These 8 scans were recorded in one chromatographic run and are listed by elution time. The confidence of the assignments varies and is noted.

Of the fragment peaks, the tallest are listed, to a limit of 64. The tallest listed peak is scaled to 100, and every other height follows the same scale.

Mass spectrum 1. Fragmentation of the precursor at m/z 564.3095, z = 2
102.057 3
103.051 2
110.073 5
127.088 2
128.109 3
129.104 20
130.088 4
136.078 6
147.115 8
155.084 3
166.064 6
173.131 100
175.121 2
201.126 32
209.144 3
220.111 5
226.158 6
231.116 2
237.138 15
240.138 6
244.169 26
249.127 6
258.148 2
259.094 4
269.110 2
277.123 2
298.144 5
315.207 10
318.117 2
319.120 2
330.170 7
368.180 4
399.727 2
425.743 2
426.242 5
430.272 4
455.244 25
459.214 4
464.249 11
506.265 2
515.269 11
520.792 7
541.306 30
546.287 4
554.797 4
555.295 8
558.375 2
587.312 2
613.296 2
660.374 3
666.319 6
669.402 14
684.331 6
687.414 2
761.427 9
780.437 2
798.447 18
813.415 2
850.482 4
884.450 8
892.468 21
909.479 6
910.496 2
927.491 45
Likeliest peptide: SIEEKPEAPK - 99%
Mods: none; Bond coverage: 8 of 9; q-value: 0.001; Source protein: Glucose-1-phosphate thymidylyltransferase (rfbA, A0A2R7ZXY9); Protein's organism: Carnobacterium divergens
Peak assignments: 102.057 [imm E] | 129.104 [y1-H2O] | 130.088 [y1-NH3] | 147.115 [y1] | 173.131 [a2] | 201.126 [b2] | 226.158 [y2-H2O] | 240.138 [int EK-H2O] | 244.169 [y2] | 258.148 [int EK] | 259.094 [int EE] | 298.144 [int PEA] | 315.207 [y3] | 330.170 [b3] | 399.727 [y7++] | 426.242 [y4-H2O] | 455.244 [y8-H2O++] | 459.214 [b4] | 464.249 [y8++] | 520.792 [y9++] | 541.306 [y5] | 587.312 [b5] | 669.402 [y6] | 780.437 [y7-H2O] | 798.447 [y7] | 813.415 [b7] | 884.450 [b8] | 909.479 [y8-H2O] | 927.491 [y8]

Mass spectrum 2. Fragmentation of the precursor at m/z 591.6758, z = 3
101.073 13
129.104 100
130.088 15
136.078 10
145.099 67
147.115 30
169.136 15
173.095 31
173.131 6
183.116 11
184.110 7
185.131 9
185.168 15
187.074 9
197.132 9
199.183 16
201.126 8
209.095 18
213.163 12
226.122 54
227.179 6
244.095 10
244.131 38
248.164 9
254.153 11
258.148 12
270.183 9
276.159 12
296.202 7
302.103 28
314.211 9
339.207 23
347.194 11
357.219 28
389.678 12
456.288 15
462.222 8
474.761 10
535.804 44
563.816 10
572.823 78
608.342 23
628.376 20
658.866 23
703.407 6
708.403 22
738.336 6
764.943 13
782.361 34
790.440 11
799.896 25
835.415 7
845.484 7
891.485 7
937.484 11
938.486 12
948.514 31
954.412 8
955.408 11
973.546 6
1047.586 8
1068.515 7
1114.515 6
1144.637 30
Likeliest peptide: DKLVTAPVGTSLKDAEK with an M+1 precursor - 99%
Mods: none; Bond coverage: 14 of 16; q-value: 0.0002; Source protein: Inosine-5'-monophosphate dehydrogenase (guaB, A0A2R8A4L3); Protein's organism: Carnobacterium divergens
Peak assignments: 129.104 [y1-H2O] | 130.088 [y1-NH3] | 145.099 [int TA-CO] | 147.115 [y1] | 169.136 [int PV-CO] | 173.095 [int TA] | 173.131 [int VT-CO] | 183.116 [int VT-H2O] | 185.168 [int LV-CO] | 187.074 [int DA] | 197.132 [int PV] | 201.126 [int VT] | 213.163 [int LV] | 226.122 [b2-H2O] | 244.131 [b2] | 254.153 [int PVG] | 258.148 [y2-H2O] | 276.159 [y2] | 296.202 [int LVT-H2O] | 314.211 [int LVT] | 339.207 [b3-H2O] | 347.194 [y3] | 357.219 [b3] | 456.288 [b4] | 462.222 [y4] | 474.761 [y9++] | 563.816 [y11-H2O++] | 572.823 [y11++] | 608.342 [y12++] | 628.376 [b6] | 658.866 [y13++] | 703.407 [y6] | 708.403 [y14++] | 764.943 [y15++] | 790.440 [y7] | 891.485 [y8] | 948.514 [y9] | 1047.586 [y10] | 1144.637 [y11]

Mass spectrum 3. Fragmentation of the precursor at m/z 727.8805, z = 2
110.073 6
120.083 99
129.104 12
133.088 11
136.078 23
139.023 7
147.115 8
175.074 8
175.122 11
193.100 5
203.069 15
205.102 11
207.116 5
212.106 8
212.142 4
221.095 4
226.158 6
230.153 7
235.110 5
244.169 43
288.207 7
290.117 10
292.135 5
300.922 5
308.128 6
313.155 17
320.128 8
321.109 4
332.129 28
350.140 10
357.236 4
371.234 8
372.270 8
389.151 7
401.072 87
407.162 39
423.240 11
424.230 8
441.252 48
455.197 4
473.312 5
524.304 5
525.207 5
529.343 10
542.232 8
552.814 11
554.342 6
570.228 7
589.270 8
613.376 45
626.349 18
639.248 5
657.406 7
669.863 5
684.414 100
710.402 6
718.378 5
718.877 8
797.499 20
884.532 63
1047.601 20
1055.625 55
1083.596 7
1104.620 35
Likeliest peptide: DSFGYSLPNTKPK with an M+1 precursor - 99%
Mods: none; Bond coverage: 11 of 12; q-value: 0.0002; Source protein: Penicillin-binding protein (CKN69_12160, A0A2R8A1Y5); Protein's organism: Carnobacterium divergens
Peak assignments: 120.083 [imm F] | 129.104 [y1-H2O] | 136.078 [imm Y] | 147.115 [y1] | 175.074 [a2] | 193.100 [int GY-CO] | 203.069 [b2] | 205.102 [int FG] | 207.116 [int SF-CO] | 212.106 [int PN] | 212.142 [int TK-H2O] | 221.095 [int GY] | 226.158 [y2-H2O] | 230.153 [int TK] | 235.110 [int SF] | 244.169 [y2] | 290.117 [int GYS-H2O] | 292.135 [int SFG] | 308.128 [int GYS] | 313.155 [int PNT] | 332.129 [b3-H2O] | 350.140 [b3] | 372.270 [y3] | 389.151 [b4-H2O] | 407.162 [b4] | 441.252 [int PNTK] | 455.197 [int SFGY] | 473.312 [y4] | 524.304 [y9++] | 542.232 [a5] | 552.814 [y10++] | 570.228 [b5] | 626.349 [y11++] | 639.248 [b6-H2O] | 669.863 [y12++] | 684.414 [y6] | 718.378 [precursor-H2O++] | 718.877 [precursor-H2O++ M+1] | 797.499 [y7] | 884.532 [y8] | 1047.601 [y9] | 1104.620 [y10]

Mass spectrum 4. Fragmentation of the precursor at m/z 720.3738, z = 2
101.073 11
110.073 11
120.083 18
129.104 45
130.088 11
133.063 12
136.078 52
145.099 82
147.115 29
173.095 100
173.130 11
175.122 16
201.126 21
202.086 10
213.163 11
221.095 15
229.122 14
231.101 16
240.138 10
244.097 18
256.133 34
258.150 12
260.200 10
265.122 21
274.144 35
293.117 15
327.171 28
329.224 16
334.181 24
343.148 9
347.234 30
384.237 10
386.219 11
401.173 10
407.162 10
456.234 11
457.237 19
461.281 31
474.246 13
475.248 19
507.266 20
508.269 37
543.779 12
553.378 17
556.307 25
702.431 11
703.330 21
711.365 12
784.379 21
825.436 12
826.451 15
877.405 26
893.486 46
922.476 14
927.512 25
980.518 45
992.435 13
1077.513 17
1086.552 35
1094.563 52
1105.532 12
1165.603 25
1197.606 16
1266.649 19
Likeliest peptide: TATANSGDFINSLK with an M+1 precursor - 99%
Mods: none; Bond coverage: 9 of 13; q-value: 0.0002; Source protein: Uncharacterized protein (CKN69_01960, A0A2R7ZZM8); Protein's organism: Carnobacterium divergens
Peak assignments: 120.083 [imm F] | 129.104 [y1-H2O] | 130.088 [y1-NH3] | 145.099 [a2] | 147.115 [y1] | 173.095 [b2] | 173.130 [int SL-CO] | 201.126 [int SL] | 202.086 [int NS] | 256.133 [b3-H2O] | 260.200 [y2] | 274.144 [b3] | 327.171 [b4-H2O] | 329.224 [y3-H2O] | 347.234 [y3] | 407.162 [int SGDF] | 461.281 [y4] | 711.365 [precursor-NH3++] | 893.486 [y8] | 980.518 [y9] | 1094.563 [y10] | 1165.603 [y11] | 1266.649 [y12]

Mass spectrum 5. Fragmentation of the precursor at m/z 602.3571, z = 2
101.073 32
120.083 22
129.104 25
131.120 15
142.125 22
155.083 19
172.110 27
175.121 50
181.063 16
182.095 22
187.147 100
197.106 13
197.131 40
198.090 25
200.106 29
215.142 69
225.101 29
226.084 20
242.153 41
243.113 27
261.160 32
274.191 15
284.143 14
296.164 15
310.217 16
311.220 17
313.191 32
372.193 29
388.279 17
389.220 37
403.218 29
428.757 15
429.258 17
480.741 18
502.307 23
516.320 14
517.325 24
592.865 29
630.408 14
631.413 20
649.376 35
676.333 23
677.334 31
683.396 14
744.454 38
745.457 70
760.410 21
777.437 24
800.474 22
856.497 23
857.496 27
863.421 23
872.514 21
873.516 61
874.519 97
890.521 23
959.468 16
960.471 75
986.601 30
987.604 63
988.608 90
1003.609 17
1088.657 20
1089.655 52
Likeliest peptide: QALLQFIQNK with an M+1 precursor - 99%
Mods: none; Bond coverage: 7 of 9; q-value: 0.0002; Source protein: Glycosyl hydrolase family 8 (CKN69_04595, A0A7Z8D0F1); Protein's organism: Carnobacterium divergens
Peak assignments: 101.073 [a1] | 120.083 [imm F] | 129.104 [y1-H2O] | 172.110 [a2] | 182.095 [b2-H2O] | 200.106 [b2] | 261.160 [y2] | 296.164 [b3-NH3] | 313.191 [b3] | 372.193 [y3-NH3] | 389.220 [y3] | 502.307 [y4] | 649.376 [y5] | 683.396 [b6-H2O] | 760.410 [y6-NH3] | 777.437 [y6] | 890.521 [y7] | 1003.609 [y8]

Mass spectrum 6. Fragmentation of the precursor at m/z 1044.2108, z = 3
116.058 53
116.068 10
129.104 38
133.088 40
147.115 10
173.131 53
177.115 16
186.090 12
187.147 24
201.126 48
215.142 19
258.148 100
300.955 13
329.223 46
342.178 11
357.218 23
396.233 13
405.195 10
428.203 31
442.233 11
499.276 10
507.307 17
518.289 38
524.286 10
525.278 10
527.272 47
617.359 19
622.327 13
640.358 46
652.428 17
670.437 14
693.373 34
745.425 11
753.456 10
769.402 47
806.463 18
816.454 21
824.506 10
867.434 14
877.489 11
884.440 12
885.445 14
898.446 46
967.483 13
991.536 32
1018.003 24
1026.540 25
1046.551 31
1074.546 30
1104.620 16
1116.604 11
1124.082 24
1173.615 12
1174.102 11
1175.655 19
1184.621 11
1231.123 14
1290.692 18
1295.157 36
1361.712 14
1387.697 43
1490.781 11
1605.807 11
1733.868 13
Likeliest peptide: SLGVGQGADVVITAEGADEADAINAIADTMKK - 99%
Mods: none; Bond coverage: 24 of 31; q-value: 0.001; Source protein: Phosphocarrier protein HPr (CKN69_08025, A0A2R8A012); Protein's organism: Carnobacterium divergens
Peak assignments: 129.104 [y1-H2O] | 147.115 [y1] | 173.131 [a2] | 186.090 [int GQ] | 187.147 [int IT-CO] | 201.126 [b2] | 215.142 [int IT] | 258.148 [b3] | 329.223 [a4] | 357.218 [b4] | 396.233 [b5-H2O] | 507.307 [y4] | 524.286 [b6-H2O] | 525.278 [b6-NH3] | 622.327 [y5] | 693.373 [y6] | 806.463 [y7] | 867.434 [y17++] | 877.489 [y8] | 967.483 [y19++] | 991.536 [y9] | 1018.003 [y20++] | 1074.546 [y21++] | 1104.620 [y10] | 1124.082 [y22++] | 1173.615 [y23++] | 1175.655 [y11] | 1231.123 [y24++] | 1290.692 [y12] | 1295.157 [y26++] | 1361.712 [y13] | 1387.697 [y28++] | 1490.781 [y14] | 1605.807 [y15] | 1733.868 [y17]

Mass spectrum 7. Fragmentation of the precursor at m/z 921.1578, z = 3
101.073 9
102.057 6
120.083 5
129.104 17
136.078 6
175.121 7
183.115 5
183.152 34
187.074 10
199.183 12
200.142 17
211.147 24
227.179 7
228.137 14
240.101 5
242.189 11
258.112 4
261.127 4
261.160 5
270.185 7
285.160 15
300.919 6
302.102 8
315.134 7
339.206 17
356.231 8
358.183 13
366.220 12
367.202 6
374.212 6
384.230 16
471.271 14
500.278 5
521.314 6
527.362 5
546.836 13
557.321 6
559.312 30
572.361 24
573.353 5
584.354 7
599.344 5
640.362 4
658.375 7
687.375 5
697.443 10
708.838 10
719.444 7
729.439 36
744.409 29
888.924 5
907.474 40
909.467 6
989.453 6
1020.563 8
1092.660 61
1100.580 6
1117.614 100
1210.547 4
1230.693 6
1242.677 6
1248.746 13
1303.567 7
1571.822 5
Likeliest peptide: LIPLM(+15.99)ITNGMDGEQLPIYGDGLNIR with an M+2 precursor - 70%; LIPLM(+15.99)ITN(+0.98)GMDGEQLPIYGDGLNIR with an M+1 precursor - 30%
Source protein: dTDP-glucose 4,6-dehydratase (rfbB, A0A4R9CNZ2); Protein's organism: Carnobacterium divergens
Peak assignments (first sequence): 101.073 [imm Q] | 102.057 [imm E] | 136.078 [imm Y] | 175.121 [y1] | 199.183 [a2] | 227.179 [b2] | 285.160 [int GLN] | 302.102 [int DGE] | 315.134 [int GEQ] | 339.206 [int QLP] | 358.183 [int PLM(+15.99)] | 374.212 [int PIY] | 471.271 [int IPLM(+15.99)] | 559.312 [y10++] | 572.361 [y5] | 584.354 [b5] | 697.443 [b6] | 744.409 [y7] | 907.474 [y8] | 1020.563 [y9] | 1117.614 [y10] | 1230.693 [y11]

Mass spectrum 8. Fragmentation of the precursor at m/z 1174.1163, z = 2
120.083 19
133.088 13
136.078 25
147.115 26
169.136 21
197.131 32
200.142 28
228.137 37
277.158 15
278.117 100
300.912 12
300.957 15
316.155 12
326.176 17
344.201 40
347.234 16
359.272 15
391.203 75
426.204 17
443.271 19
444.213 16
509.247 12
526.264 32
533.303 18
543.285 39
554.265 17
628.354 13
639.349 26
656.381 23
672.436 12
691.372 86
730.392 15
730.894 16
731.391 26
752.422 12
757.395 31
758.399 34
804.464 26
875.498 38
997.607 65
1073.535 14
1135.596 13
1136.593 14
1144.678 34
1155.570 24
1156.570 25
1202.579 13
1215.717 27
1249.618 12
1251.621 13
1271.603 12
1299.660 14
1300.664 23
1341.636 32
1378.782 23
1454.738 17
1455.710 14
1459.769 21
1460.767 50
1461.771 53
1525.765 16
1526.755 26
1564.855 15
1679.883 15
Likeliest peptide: YNIYLDGEYAFPIDEAILVK with an M+1 precursor - 99%
Mods: none; Bond coverage: 12 of 19; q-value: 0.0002; Source protein: Regulatory protein RecX (recX, A0AAW8R6W8); Protein's organism: Carnobacterium divergens
Peak assignments: 120.083 [imm F] | 136.078 [imm Y] | 147.115 [y1] | 278.117 [b2] | 326.176 [int PID] | 359.272 [y3] | 391.203 [b3] | 554.265 [b4] | 639.349 [int PIDEAI] | 672.436 [y6] | 997.607 [y9] | 1144.678 [y10] | 1215.717 [y11] | 1378.782 [y12] | 1564.855 [y14] | 1679.883 [y15]

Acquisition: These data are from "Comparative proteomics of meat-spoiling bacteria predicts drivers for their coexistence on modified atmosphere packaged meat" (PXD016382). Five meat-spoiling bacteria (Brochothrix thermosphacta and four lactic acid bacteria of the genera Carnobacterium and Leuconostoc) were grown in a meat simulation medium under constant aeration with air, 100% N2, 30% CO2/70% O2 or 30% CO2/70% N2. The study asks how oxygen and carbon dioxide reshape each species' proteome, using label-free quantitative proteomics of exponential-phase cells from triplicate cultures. Sample details: material: bacterial cells; medium: meat simulation medium; time: exponential growth phase. Proteins were proteolysed with trypsin. For these measurements the instrument was Q Exactive HF-X and fragmentation was done by HCD.